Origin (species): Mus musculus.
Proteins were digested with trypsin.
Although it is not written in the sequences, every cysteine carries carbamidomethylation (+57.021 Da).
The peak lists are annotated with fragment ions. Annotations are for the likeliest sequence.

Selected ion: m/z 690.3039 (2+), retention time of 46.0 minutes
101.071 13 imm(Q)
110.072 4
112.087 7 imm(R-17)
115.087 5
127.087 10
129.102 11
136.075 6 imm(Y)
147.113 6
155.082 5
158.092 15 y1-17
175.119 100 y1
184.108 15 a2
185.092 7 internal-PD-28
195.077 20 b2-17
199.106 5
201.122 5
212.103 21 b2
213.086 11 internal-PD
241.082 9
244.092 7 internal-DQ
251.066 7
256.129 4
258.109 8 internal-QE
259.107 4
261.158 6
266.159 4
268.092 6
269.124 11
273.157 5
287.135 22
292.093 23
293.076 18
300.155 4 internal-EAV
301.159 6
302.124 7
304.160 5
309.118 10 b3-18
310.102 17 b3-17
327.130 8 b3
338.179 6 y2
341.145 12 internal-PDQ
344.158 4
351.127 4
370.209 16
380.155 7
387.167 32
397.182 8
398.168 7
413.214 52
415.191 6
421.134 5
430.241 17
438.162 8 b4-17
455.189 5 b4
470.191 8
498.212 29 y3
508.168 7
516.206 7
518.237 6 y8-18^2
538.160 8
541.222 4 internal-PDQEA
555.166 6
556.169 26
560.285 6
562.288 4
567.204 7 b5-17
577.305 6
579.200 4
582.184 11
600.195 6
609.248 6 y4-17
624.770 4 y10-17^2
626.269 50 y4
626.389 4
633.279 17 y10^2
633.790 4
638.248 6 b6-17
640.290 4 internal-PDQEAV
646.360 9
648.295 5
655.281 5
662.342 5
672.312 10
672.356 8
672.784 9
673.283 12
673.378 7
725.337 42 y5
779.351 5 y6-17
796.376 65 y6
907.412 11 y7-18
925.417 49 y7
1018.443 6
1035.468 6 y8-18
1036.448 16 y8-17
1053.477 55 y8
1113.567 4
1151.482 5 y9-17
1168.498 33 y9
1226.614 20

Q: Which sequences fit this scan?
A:
  NPDQEAVQCYR | confident

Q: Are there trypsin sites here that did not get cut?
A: None present.

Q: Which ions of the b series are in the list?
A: b2, b3 and b4.